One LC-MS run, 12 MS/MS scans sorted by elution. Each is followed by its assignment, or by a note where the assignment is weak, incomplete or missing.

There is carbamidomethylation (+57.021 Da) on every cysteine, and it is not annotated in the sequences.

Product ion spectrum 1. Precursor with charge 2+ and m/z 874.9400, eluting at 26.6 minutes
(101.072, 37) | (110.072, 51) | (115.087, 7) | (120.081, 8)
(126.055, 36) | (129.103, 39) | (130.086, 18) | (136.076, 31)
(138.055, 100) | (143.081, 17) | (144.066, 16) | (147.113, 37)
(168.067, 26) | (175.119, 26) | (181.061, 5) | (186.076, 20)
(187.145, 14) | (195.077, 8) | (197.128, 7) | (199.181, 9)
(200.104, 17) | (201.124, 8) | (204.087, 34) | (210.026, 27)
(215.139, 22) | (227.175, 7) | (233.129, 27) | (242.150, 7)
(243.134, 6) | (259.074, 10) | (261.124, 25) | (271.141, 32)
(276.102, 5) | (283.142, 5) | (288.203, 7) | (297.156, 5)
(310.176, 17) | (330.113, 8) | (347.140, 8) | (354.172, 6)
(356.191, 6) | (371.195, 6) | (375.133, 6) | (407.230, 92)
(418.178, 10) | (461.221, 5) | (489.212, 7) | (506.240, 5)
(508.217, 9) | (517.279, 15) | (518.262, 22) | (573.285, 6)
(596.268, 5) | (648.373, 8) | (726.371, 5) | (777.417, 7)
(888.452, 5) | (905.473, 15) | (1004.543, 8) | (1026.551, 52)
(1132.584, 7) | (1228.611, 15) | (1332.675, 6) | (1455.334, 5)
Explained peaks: {"y1 +K": 147.113, "y2 +Y": 310.176, "y3 +P": 407.230, "y5 +LQ": 648.373, "y6 +E": 777.417, "y7 +Q": 905.473, "y8 +V": 1004.543, "b2 +AA": 143.081, "b3 +Q": 271.141, "b4 +M[+15.9949]": 418.178, "b5 +A": 489.212, "y1-H2O": 129.103, "y1-NH3": 130.086, "y4-H2O": 517.279, "y4-NH3": 518.262, "y7-NH3": 888.452, "a2": 115.087, "a5": 461.221, "int. AQM[+15.9949]": 347.140, "int. QQV": 356.191, "int. QEL": 371.195, "immonium Q": 101.072, "immonium Y": 136.076}
Interpretation: AAQM[+15.9949]AQQVQELQPYK
Probability correct: 99%
Runners-up: none found

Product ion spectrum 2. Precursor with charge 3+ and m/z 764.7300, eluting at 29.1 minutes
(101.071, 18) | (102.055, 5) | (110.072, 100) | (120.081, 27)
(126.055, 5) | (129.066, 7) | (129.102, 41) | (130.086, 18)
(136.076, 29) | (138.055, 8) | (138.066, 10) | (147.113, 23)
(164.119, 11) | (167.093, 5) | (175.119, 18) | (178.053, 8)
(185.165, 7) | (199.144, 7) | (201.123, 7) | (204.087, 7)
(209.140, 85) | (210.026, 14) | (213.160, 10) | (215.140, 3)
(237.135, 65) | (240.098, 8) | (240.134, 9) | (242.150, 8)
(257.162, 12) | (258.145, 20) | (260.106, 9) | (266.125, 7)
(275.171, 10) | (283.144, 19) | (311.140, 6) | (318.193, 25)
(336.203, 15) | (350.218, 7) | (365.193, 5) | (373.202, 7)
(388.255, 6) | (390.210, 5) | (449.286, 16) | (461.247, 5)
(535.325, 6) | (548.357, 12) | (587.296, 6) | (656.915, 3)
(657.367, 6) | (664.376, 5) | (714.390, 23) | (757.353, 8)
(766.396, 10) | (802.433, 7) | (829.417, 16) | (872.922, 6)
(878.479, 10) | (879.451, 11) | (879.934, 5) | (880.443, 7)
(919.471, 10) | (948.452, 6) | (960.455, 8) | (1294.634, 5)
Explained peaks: {"y1 +K": 147.113, "y2 +Q": 275.171, "y3 +L": 388.255, "y4 +F": 535.325, "y7 +SQQ": 878.479, "y14++": 872.922, "b2 +HV": 237.135, "b3 +V": 336.203, "b4 +L": 449.286, "b5 +V": 548.357, "b15++": 879.451, "y1-H2O": 129.102, "y1-NH3": 130.086, "y2-H2O": 257.162, "y2-NH3": 258.145, "b3-H2O": 318.193, "a2": 209.140, "int. VL-CO": 185.165, "int. VV": 199.144, "int. VL": 213.160, "int. LQ": 242.150, "int. HQ": 266.125, "int. LVH": 350.218, "int. VHQ": 365.193, "immonium Q": 101.071, "immonium H": 110.072, "immonium F": 120.081, "immonium Y": 136.076}
Interpretation: HVVLVHQSVDHYSQQFLQK
Probability correct: 90%
Runners-up: none found

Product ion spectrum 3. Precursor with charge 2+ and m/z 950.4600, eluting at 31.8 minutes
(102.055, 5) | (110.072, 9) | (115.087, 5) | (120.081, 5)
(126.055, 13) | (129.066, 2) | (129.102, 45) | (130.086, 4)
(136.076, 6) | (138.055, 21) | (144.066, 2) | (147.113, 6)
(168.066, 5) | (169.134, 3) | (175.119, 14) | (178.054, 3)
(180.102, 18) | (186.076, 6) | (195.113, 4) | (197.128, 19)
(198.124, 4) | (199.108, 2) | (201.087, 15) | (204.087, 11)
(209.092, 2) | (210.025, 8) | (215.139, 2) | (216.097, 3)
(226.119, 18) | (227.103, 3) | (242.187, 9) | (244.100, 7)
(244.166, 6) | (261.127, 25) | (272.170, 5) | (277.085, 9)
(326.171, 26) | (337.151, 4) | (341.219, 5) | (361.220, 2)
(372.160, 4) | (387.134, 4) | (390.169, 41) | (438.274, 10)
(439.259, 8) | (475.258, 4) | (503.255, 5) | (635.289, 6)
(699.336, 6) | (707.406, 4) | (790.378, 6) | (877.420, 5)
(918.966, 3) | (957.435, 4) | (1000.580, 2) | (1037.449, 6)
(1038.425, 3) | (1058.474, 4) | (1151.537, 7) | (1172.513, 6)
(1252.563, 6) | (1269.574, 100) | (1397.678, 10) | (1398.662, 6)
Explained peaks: {"y1 +R": 175.119, "y3 +SV": 361.220, "y7": 957.435, "y8 +T": 1058.474, "y9 +N": 1172.513, "y10 +P": 1269.574, "y10++": 635.289, "y11 +K": 1397.678, "y11++": 699.336, "b2 +LM[+15.9949]": 261.127, "b3 +E": 390.169, "b4 +L": 503.255, "b2-CH4SO": 197.128, "b3-CH4SO": 326.171, "b3-H2O": 372.160, "a4": 475.258, "immonium E": 102.055, "immonium Y": 136.076}
Interpretation: LM[+15.9949]ELKPNTCYCLSVR
Probability correct: 99%
Runners-up: none found

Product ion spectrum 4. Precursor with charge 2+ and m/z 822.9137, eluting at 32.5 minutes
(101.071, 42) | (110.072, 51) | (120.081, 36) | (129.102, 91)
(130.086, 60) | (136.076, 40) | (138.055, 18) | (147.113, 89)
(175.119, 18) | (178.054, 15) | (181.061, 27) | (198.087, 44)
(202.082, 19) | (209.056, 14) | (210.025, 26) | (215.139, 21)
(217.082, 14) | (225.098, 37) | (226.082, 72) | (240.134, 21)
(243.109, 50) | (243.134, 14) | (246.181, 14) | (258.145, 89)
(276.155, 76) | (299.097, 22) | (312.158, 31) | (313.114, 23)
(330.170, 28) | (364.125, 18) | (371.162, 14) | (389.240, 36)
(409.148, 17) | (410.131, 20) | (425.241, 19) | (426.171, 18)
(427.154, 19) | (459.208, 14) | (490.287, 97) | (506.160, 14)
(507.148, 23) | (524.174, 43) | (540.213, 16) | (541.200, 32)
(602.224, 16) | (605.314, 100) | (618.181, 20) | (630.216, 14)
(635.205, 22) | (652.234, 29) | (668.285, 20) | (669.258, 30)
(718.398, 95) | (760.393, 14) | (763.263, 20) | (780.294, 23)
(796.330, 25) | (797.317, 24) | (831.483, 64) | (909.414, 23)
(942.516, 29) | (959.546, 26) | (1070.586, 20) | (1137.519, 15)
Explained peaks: {"y1 +K": 147.113, "y2 +E": 276.155, "y3 +L": 389.240, "y4 +T": 490.287, "y5 +D": 605.314, "y6 +I": 718.398, "y7 +I": 831.483, "y8 +Q": 959.546, "b2 +QN": 243.109, "y1-H2O": 129.102, "y1-NH3": 130.086, "y2-H2O": 258.145, "y8-NH3": 942.516, "b2-H2O": 225.098, "b2-NH3": 226.082, "b3-NH3": 313.114, "b4-H2O": 426.171, "b4-NH3": 427.154, "b5-H2O": 540.213, "b5-NH3": 541.200, "b6-NH3": 669.258, "b7-H2O": 796.330, "b7-NH3": 797.317, "b8-H2O": 909.414, "b10-H2O": 1137.519, "a1": 101.071, "int. NS": 202.082, "int. TL": 215.139, "int. DT": 217.082, "int. LE": 243.134, "int. DTLE": 459.208}
Interpretation: QNSNNQQIIDTLEK
Probability correct: 99%
Runners-up: none found

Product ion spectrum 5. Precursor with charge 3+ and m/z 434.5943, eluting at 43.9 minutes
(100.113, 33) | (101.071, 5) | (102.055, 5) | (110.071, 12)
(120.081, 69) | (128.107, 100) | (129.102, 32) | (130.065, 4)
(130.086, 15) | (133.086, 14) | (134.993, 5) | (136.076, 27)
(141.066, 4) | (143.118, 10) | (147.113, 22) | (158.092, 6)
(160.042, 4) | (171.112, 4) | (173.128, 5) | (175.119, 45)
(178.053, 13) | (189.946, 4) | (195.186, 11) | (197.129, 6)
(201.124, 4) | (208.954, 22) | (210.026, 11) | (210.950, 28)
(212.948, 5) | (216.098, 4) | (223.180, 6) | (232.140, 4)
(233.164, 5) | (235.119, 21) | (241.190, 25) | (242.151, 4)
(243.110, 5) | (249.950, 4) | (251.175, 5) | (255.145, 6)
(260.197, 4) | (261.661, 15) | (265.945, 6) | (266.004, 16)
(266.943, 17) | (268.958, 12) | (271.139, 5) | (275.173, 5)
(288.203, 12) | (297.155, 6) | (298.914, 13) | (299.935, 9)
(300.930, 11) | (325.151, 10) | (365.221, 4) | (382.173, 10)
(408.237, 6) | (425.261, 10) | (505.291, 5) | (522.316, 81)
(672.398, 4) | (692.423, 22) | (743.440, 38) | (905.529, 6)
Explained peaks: {"y1 +R": 175.119, "y2 +I": 288.203, "y3 +H": 425.261, "y4 +P": 522.316, "y4++": 261.661, "y6 +GI": 692.423, "y9 +GGV": 905.529, "y1-NH3": 158.092, "y3-NH3": 408.237, "y4-NH3": 505.291, "b2-H2O": 251.175, "a1": 128.107, "a2": 241.190, "int. QGG": 243.110, "int. GGVG": 271.139, "immonium Q": 101.071, "immonium H": 110.071}
Interpretation: [+42.0106]-ILQGGVGIPHIR
Probability correct: 99%
Runners-up: none found

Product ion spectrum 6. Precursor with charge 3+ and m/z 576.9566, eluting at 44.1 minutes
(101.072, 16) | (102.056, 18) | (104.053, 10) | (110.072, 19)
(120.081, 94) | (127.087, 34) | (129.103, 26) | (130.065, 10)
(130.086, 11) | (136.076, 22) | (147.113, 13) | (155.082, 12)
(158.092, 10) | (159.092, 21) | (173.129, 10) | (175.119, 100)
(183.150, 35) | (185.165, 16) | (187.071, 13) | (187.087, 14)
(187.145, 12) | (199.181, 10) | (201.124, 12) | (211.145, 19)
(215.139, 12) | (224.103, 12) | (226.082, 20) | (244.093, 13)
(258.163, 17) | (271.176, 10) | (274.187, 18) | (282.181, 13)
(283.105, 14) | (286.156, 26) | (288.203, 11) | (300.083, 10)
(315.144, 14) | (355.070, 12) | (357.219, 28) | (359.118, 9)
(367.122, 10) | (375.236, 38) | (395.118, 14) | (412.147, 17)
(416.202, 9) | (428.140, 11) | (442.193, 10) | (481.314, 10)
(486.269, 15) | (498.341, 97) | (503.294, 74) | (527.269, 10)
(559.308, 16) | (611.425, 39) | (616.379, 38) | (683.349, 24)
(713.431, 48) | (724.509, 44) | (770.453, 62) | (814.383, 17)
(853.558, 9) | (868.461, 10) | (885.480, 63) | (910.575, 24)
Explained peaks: {"y1 +R": 175.119, "y2 +L": 288.203, "y3 +S": 375.236, "y4 +Q": 503.294, "y5 +L": 616.379, "y6 +P": 713.431, "y6++": 357.219, "y7 +G": 770.453, "y8 +N[+0.9840]": 885.480, "b2 +VW": 286.156, "y1-NH3": 158.092, "y2-NH3": 271.176, "y4-NH3": 486.269, "y8-NH3": 868.461, "a2": 258.163, "int. QDD": 359.118, "immonium Q": 101.072, "immonium W": 159.092}
Interpretation: VWQDDSIN[+0.9840]GPLQSLR
Probability correct: 99%
Runners-up: none found

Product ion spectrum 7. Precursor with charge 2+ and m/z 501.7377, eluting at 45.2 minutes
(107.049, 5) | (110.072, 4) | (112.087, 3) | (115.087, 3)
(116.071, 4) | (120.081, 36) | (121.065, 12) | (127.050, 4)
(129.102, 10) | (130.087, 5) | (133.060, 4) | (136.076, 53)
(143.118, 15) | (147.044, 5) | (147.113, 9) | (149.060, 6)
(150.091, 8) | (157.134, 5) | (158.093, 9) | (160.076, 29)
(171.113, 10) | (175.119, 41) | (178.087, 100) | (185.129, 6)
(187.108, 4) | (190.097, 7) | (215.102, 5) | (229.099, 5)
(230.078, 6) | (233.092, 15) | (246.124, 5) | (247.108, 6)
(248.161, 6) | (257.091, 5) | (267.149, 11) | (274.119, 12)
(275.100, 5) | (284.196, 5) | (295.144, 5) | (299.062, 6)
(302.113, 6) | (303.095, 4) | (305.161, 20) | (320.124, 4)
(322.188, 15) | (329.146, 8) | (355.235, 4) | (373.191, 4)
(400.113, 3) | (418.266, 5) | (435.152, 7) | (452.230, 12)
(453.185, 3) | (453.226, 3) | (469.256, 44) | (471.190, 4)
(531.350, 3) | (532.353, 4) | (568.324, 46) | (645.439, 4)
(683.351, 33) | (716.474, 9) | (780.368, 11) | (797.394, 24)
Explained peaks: {"y1 +R": 175.119, "y2 +F": 322.188, "y3 +F": 469.256, "y4 +V": 568.324, "y5 +D": 683.351, "y6 +N": 797.394, "b2 +[+42.0106]-YN": 320.124, "b3 +D": 435.152, "y1-NH3": 158.093, "y2-NH3": 305.161, "y3-NH3": 452.230, "y6-NH3": 780.368, "b2-H2O": 302.113, "b2-NH3": 303.095, "a1": 178.087, "int. DV-CO": 187.108, "int. DV": 215.102, "int. ND": 230.078, "int. FF-CO": 267.149, "int. FF": 295.144, "int. NDV": 329.146, "immonium R-NH3": 112.087, "immonium F": 120.081, "immonium Y": 136.076}
Interpretation: [+42.0106]-YNDVFFR
Probability correct: 99%
Runners-up: none found

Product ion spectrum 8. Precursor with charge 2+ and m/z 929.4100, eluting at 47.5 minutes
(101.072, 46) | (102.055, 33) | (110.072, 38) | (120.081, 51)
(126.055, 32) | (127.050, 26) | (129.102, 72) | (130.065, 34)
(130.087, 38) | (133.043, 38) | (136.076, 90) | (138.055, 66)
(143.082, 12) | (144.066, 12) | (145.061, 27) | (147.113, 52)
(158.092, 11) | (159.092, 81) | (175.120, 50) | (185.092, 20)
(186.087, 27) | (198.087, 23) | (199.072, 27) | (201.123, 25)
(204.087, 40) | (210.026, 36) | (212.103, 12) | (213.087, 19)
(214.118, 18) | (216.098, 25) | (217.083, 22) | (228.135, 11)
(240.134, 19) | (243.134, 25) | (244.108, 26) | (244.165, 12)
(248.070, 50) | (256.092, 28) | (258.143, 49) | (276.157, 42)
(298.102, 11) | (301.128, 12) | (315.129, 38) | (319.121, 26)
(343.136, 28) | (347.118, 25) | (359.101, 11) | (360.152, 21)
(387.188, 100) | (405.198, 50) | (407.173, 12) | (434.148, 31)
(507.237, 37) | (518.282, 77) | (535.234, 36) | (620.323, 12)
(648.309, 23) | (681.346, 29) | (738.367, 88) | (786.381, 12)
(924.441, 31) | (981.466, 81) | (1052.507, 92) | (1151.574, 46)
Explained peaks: {"y1 +K": 147.113, "y2 +E": 276.157, "y3 +E": 405.198, "y4 +I": 518.282, "y5 +Y": 681.346, "y6 +G": 738.367, "y7 +W": 924.441, "y8 +G": 981.466, "y9 +A": 1052.507, "y10 +V": 1151.574, "b2 +GS": 145.061, "y1-H2O": 129.102, "y1-NH3": 130.087, "y2-H2O": 258.143, "y3-H2O": 387.188, "b2-H2O": 127.050, "b3-H2O": 256.092, "int. SQ[+0.9840]-H2O": 199.072, "int. SQ[+0.9840]": 217.083, "int. VAG": 228.135, "int. IE": 243.134, "int. GW": 244.108, "int. SC": 248.070, "int. GWG": 301.128, "int. CW-CO": 319.121, "int. CW": 347.118, "int. WGY": 407.173, "int. SCW": 434.148, "immonium E": 102.055, "immonium C(cam)": 133.043, "immonium Y": 136.076, "immonium W": 159.092}
Interpretation: GSQ[+0.9840]SCWVAGWGYIEEK
Probability correct: 98%
Runners-up: none found

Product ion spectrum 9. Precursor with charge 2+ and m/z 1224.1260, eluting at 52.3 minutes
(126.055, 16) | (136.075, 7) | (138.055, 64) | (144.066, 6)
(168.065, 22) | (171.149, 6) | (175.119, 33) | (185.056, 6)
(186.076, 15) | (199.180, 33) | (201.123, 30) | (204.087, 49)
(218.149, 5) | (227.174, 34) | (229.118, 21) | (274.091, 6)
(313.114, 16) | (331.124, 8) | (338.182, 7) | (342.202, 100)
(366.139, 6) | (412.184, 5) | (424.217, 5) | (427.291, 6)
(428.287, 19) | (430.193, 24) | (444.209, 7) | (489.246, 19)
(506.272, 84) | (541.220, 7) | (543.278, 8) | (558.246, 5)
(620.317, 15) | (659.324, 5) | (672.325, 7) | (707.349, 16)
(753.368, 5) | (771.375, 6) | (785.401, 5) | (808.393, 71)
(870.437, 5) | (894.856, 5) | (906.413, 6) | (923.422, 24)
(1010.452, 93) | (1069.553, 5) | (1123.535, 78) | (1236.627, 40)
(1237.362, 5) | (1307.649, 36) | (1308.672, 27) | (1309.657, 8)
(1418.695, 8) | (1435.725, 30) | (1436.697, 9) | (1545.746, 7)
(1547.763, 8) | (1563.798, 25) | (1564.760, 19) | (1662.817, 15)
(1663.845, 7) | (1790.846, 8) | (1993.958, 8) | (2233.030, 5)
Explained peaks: {"y1 +R": 175.119, "y2 +Y": 338.182, "y4 +PA": 506.272, "y5 +N": 620.317, "y6 +S": 707.349, "y7 +T": 808.393, "y8 +D": 923.422, "y9 +S": 1010.452, "y10 +L": 1123.535, "y11 +L": 1236.627, "y12 +A": 1307.649, "y13 +Q": 1435.725, "y14 +Q": 1563.798, "y15 +V": 1662.817, "b2 +IL": 227.174, "b3 +D": 342.202, "b7": 785.401, "y4-NH3": 489.246, "y13-NH3": 1418.695, "y14-H2O": 1545.746, "a2": 199.180, "int. LS": 201.123, "int. LD": 229.118, "int. N[+0.9840]SQ-H2O": 313.114, "int. N[+0.9840]SQ": 331.124, "int. N[+0.9840]SQV": 430.193, "int. IN[+0.9840]SQ": 444.209, "immonium Y": 136.075}
Interpretation: ILDIN[+0.9840]SQVQQALLSDTSNPAYR
Probability correct: 75%
Runners-up: ILDINSQ[+0.9840]VQQALLSDTSNPAYR (prob. 25%)
Same sequence; the site is what is uncertain.

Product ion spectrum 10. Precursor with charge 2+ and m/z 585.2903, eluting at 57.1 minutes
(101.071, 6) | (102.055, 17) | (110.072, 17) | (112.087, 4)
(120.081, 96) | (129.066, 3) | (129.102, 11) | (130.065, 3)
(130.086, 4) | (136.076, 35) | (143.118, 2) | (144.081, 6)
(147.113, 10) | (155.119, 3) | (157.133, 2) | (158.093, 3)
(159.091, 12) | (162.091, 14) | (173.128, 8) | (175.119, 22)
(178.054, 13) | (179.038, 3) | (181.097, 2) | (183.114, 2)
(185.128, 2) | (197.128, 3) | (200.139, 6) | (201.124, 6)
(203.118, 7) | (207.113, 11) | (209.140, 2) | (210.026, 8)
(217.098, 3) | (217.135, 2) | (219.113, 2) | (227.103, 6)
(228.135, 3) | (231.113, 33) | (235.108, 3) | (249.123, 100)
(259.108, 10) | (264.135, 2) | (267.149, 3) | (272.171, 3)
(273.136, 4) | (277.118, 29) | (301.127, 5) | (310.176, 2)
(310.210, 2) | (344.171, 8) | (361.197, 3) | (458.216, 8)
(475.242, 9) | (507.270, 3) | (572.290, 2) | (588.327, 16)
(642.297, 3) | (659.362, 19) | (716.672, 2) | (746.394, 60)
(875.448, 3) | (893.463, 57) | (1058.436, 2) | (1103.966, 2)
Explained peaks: {"y1 +R": 175.119, "y2 +W": 361.197, "y3 +N": 475.242, "y4 +L": 588.327, "y5 +A": 659.362, "y6 +S": 746.394, "y7 +F": 893.463, "b2 +[+42.0106]-SF": 277.118, "y1-NH3": 158.093, "y2-NH3": 344.171, "y3-NH3": 458.216, "y7-H2O": 875.448, "b2-H2O": 259.108, "a1": 102.055, "a2": 249.123, "int. AL-CO": 157.133, "int. AL": 185.128, "int. LN-CO": 200.139, "int. FS-CO": 207.113, "int. FS-H2O": 217.098, "int. LN": 228.135, "int. FS": 235.108, "int. NW-CO": 273.136, "int. NW": 301.127, "immonium R-NH3": 112.087, "immonium F": 120.081, "immonium W": 159.091}
Interpretation: [+42.0106]-SFFSALNWR
Probability correct: 99%
Runners-up: none found

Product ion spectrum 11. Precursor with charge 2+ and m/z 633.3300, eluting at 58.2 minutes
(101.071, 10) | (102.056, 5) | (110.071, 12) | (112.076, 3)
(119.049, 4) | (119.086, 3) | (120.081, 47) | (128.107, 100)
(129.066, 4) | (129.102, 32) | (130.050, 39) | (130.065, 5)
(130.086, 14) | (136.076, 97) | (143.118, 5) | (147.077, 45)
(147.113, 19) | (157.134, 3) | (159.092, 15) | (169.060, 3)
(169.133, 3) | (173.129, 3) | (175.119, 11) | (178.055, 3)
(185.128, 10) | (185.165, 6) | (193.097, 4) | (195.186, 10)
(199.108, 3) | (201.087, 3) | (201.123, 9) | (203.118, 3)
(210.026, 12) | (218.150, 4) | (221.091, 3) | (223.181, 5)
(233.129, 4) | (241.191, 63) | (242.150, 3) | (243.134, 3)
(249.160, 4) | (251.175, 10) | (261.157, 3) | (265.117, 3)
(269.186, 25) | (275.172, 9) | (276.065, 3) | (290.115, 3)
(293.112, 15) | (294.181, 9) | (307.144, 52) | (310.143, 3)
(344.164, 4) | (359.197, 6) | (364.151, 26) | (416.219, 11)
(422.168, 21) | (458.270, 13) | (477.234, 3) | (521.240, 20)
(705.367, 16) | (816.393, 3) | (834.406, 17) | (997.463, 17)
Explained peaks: {"y1 +K": 147.113, "y2 +C": 307.144, "y3 +D": 422.168, "y4 +V": 521.240, "y6 +AL": 705.367, "y7 +E": 834.406, "y8 +Y": 997.463, "b2 +[+42.0106]-LL": 269.186, "y1-H2O": 129.102, "y1-NH3": 130.086, "y2-NH3": 290.115, "y7-H2O": 816.393, "b2-H2O": 251.175, "a1": 128.107, "a2": 241.191, "int. AL-CO": 157.134, "int. AL": 185.128, "int. EA": 201.087, "int. YE-CO": 265.117, "int. DC": 276.065, "int. YE": 293.112, "int. YEA": 364.151, "int. LYEA": 477.234, "immonium E": 102.056, "immonium Y": 136.076}
Interpretation: [+42.0106]-LLYEALVDCK
Probability correct: 90%
Runners-up: none found

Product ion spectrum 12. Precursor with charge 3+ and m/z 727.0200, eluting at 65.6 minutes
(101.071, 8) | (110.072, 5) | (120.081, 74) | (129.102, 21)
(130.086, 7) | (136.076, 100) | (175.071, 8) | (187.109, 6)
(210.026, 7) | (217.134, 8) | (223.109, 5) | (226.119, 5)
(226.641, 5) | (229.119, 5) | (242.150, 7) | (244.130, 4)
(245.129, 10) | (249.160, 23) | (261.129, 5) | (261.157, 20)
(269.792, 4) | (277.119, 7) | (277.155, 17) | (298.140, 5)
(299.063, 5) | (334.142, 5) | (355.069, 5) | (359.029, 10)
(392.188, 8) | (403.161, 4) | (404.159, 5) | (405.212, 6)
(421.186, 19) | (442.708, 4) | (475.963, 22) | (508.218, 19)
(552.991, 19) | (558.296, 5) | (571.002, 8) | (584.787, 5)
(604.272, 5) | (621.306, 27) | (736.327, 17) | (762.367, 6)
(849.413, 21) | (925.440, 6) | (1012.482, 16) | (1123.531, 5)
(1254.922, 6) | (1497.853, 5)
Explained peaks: {"y2 +NK": 261.157, "y3 +C": 421.186, "y4 +S": 508.218, "y5 +L": 621.306, "y6 +D": 736.327, "y7 +L": 849.413, "y8 +Y": 1012.482, "b7": 762.367, "b8 +Y": 925.440, "y1-H2O": 129.102, "y1-NH3": 130.086, "y2-NH3": 244.130, "y3-NH3": 404.159, "y5-NH3": 604.272, "a2": 175.071, "int. LD": 229.119, "int. LQ": 242.150, "int. LY-CO": 249.160, "int. FE": 277.119, "int. LY": 277.155, "int. FEG": 334.142, "int. YLQ": 405.212, "immonium Q": 101.071, "immonium F": 120.081, "immonium Y": 136.076}
Interpretation: DSFEGLLYLQYLDLSCNK selected as M+1
Probability correct: 90%
Runners-up: none found

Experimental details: The sample was sourced from Homo sapiens. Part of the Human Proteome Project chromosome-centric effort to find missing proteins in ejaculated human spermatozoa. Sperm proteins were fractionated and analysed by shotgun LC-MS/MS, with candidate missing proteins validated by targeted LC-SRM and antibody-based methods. Recorded for this sample: material: ejaculated spermatozoa. Protease used: trypsin. The experiment used HCD for fragmentation.